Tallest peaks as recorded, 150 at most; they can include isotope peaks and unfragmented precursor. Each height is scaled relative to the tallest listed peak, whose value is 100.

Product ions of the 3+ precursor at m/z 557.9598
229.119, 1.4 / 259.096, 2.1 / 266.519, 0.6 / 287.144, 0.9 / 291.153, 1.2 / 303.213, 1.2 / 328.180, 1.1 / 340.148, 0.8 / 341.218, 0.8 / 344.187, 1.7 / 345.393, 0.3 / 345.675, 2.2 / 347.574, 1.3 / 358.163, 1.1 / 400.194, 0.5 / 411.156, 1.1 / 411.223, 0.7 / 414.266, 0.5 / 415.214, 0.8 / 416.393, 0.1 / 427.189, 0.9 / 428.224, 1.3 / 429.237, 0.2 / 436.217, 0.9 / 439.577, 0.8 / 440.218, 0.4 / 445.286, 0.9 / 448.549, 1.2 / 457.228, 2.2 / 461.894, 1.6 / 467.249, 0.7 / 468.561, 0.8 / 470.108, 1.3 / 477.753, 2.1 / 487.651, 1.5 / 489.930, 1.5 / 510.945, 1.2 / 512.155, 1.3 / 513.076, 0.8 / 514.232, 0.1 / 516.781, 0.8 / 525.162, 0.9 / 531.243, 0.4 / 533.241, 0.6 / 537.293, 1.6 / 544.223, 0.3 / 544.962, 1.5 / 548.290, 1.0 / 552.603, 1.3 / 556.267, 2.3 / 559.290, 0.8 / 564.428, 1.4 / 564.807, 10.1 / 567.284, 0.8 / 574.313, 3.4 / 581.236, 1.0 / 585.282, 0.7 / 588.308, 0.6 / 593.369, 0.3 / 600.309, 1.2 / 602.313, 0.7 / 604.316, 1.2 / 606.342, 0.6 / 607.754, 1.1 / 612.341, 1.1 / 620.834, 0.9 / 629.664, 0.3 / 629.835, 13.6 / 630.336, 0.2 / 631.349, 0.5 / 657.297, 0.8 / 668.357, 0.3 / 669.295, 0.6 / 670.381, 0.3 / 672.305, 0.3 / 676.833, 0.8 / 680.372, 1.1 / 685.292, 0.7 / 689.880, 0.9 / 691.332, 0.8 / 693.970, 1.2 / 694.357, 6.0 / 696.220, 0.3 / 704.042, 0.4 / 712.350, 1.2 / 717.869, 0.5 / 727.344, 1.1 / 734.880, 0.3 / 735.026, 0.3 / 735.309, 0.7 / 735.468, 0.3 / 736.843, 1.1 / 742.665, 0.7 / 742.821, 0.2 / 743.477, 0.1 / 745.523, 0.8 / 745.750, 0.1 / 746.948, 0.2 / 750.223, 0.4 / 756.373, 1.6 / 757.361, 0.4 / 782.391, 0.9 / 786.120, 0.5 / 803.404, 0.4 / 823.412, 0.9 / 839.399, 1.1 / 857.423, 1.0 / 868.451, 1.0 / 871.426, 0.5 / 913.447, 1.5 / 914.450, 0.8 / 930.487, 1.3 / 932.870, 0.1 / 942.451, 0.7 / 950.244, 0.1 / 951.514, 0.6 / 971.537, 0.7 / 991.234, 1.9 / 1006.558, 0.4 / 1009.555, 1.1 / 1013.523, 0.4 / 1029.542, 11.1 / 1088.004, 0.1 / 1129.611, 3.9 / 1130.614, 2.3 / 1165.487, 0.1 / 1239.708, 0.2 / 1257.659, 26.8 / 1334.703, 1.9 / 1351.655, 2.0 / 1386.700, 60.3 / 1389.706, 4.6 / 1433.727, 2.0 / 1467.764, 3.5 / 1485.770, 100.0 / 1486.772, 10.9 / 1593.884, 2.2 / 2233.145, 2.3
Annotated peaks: VE internal (229.119), VQL internal (341.218), VEE internal (358.163), ENR internal (400.194), b4 (415.214), y7-NH3++ (457.228), y9++ (564.807), y4 (574.313), y5-NH3 (672.305), y12-NH3++ (734.880), y7-NH3 (913.447), y7-NH3 M+1 (914.450), y7 (930.487), y8 (1029.542), y10 (1257.659), y11 (1386.700), y12-H2O (1467.764), y12 (1485.770), y12 M+1 (1486.772)
Putative peptide: SVVEEVVQLDENRR (high)
Mods: none | Elemental formula: C69H118N22O26 | Monoisotopic mass: 1670.8588 Da | Precursor error: -0.7 ppm | Share of listed intensity explained: 64% | Backbone bonds with an ion: 7 of 13

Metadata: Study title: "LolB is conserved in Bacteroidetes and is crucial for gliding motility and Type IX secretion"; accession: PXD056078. In terms of species, the sample is from Flavobacterium johnsoniae. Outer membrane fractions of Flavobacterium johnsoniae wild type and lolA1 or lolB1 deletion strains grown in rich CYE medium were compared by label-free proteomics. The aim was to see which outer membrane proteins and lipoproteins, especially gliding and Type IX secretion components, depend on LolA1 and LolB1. Enzymatic digestion was performed using trypsin. Analysis was carried out on timsTOF Pro.